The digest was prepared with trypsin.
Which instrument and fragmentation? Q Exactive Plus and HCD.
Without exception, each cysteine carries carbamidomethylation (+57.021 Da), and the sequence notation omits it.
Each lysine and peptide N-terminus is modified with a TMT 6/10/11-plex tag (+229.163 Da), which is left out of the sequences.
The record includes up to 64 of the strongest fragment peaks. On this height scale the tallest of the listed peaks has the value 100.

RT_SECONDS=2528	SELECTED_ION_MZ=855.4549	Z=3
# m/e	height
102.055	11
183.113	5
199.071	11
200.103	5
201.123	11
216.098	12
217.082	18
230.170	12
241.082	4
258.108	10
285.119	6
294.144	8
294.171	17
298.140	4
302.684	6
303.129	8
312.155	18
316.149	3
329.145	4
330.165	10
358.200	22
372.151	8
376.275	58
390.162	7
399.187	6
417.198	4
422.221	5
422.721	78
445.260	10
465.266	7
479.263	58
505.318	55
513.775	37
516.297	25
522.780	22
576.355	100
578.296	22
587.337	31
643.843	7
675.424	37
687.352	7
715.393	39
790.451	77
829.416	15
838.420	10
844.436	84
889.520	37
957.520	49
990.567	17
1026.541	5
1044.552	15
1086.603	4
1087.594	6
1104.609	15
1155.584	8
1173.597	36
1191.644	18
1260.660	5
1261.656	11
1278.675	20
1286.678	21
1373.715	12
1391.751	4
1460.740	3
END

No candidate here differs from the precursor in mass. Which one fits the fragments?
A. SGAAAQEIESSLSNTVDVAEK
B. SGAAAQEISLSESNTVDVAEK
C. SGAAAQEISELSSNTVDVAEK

It is C, SGAAAQEISELSSNTVDVAEK.

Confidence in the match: 0.99
Ions assigned: 376.275 is y1 | 505.318 is y2 | 576.355 is y3 | 675.424 is y4 | 790.451 is y5 | 889.520 is y6 | 990.567 is y7 | 1104.609 is y8 | 1191.644 is y9 | 1278.675 is y10 | 1391.751 is y11 | 445.260 is b3 | 516.297 is b4 | 587.337 is b5 | 715.393 is b6 | 844.436 is b7 | 957.520 is b8 | 1044.552 is b9 | 1173.597 is b10 | 1286.678 is b11 | 1373.715 is b12 | 1460.740 is b13 | 1086.603 is y8-H2O | 1260.660 is y10-H2O | 1261.656 is y10-NH3 | 1026.541 is b9-H2O | 1155.584 is b10-H2O | 183.113 is IS-H2O internal | 199.071 is SE-H2O internal | 200.103 is AQ internal | 201.123 is IS internal | 216.098 is NT internal | 217.082 is SE internal | 258.108 is QE internal | 285.119 is SNT-H2O internal | 298.140 is TVD-H2O internal | 303.129 is SNT internal | 312.155 is EIS-H2O internal | 316.149 is TVD internal | 329.145 is AQE internal | 330.165 is EIS internal | 390.162 is SSNT internal | 417.198 is SELS internal | 102.055 is imm. E | 230.170 is whole tag